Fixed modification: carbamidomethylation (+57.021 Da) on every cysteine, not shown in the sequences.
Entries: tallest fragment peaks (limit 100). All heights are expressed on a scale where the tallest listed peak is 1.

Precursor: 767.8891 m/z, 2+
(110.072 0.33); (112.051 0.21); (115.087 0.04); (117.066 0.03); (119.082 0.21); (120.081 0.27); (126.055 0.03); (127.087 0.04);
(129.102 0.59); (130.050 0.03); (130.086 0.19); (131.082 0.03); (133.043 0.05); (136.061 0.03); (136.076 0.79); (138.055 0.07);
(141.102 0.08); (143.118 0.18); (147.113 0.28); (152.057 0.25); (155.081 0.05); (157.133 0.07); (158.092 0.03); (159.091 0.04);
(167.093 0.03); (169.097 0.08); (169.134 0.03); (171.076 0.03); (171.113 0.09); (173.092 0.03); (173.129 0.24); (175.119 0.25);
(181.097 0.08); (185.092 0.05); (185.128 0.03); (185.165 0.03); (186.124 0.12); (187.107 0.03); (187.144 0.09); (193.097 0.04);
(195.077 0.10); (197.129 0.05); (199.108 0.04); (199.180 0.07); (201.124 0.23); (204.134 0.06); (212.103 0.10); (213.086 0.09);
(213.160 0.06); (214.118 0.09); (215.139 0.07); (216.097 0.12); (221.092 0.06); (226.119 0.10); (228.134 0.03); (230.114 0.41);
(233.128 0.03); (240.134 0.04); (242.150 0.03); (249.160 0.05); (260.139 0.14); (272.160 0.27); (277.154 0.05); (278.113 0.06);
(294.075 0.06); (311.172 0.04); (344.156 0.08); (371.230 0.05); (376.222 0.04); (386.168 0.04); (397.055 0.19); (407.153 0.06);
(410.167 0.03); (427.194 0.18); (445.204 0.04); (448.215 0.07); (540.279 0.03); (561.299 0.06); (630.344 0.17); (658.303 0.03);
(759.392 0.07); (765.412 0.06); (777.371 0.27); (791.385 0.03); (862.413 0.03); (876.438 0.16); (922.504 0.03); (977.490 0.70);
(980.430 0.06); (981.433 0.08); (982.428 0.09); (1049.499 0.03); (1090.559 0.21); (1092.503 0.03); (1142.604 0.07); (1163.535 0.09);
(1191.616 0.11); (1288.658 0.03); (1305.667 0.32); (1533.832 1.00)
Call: TQNTITVSELGSER - almost certain, 99%
Modifications: none
Formula: C62H107N19O26
Mass error: +0.1 ppm
Intensity explained: 24%
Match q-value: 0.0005
Peak assignments: y1-NH3 = 158.092, y1 = 175.119, b2-H2O = 212.103, b2-NH3 = 213.086, b2 = 230.114, b3 = 344.156, b4-H2O = 427.194, b4 = 445.204, y4 = 448.215, b5-H2O = 540.279, y5 = 561.299, y7 = 777.371, y8 = 876.438, y9 = 977.490, y11 = 1191.616, y12 = 1305.667

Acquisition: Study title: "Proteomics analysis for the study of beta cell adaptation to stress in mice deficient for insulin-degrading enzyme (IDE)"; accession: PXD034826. Sample from Mus musculus. The study asks how deficiency of insulin-degrading enzyme (IDE) affects protein homeostasis and the unfolded protein response in pancreatic beta cells. Islets from three IDE knockout and three wild-type non-obese diabetic (NOD) mice were compared by label-free proteomics, each sample injected three times. Recorded for this sample: strain: NOD; material: pancreatic islets. Proteins were subjected to digestion with trypsin. The peptides were measured on timsTOF. Processing: isotope clusters collapsed and converted to charge 1; other peaks left as measured.